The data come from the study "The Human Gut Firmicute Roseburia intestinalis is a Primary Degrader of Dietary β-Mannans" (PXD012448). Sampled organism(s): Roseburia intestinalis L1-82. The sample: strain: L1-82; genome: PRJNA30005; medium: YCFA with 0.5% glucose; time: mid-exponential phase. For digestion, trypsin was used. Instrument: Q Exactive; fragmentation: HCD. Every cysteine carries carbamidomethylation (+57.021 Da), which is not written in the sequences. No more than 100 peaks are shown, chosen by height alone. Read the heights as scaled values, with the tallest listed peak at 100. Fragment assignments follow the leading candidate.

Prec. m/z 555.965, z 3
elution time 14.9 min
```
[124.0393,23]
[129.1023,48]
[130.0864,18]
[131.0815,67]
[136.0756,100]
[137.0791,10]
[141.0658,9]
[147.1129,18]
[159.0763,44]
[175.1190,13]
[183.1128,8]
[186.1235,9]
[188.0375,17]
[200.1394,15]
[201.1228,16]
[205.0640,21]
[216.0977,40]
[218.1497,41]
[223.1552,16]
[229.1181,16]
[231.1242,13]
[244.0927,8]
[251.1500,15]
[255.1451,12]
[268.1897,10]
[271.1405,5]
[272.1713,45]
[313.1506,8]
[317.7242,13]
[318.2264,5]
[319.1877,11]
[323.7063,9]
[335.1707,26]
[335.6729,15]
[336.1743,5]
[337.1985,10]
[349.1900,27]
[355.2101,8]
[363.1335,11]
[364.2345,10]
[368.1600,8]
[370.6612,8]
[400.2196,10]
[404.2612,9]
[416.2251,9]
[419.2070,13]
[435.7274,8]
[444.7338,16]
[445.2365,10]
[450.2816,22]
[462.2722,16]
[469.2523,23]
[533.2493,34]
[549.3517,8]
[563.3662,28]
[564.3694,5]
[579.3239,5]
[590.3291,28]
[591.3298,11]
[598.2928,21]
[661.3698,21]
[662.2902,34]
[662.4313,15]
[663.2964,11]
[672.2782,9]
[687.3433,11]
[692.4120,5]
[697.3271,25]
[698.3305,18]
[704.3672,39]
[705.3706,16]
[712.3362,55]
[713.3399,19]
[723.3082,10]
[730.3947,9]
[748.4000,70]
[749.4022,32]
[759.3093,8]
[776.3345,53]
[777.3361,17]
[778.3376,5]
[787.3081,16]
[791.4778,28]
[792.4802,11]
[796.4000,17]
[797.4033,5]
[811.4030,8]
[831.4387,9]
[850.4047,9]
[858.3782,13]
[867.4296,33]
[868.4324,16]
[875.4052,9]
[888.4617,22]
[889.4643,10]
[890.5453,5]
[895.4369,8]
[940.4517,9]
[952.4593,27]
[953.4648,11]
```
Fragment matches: 175.1190 is y(1) +R | 272.1713 is y(2) +P | 419.2070 is y(3) +M[Oxidation] | 533.2493 is y(4) +N | 662.2902 is y(5) +E | 776.3345 is y(6) +N | 875.4052 is y(7) +V | 200.1394 is b(2) +AK | 337.1985 is b(3) +H | 450.2816 is b(4) +I | 563.3662 is b(5) +I | 662.4313 is b(6) +V | 791.4778 is b(7) +E | 890.5453 is b(8) +V | 255.1451 is y(2)-NH3 | 355.2101 is y(3)-CH4SO | 469.2523 is y(4)-CH4SO | 598.2928 is y(5)-CH4SO | 712.3362 is y(6)-CH4SO | 759.3093 is y(6)-NH3 | 811.4030 is y(7)-CH4SO | 858.3782 is y(7)-NH3 | 940.4517 is y(8)-CH4SO | 183.1128 is b(2)-NH3 | 319.1877 is b(3)-H2O | 364.2345 is internal HII | 564.3694 is b(5)+i | 663.2964 is y(5)+i | 713.3399 is y(6)-CH4SO+i | 777.3361 is y(6)+i | 778.3376 is y(6)+2i | 792.4802 is b(7)+i
ID: AKHIIVEVNENM[Oxidation]PR - 0.99
PTMs: oxidation on M12 | Formula: C71H120N22O22S | Theoretical neutral mass: 1664.8668 Da | Explained intensity: 31% | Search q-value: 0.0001 | Measured neutral mass: 1664.873 Da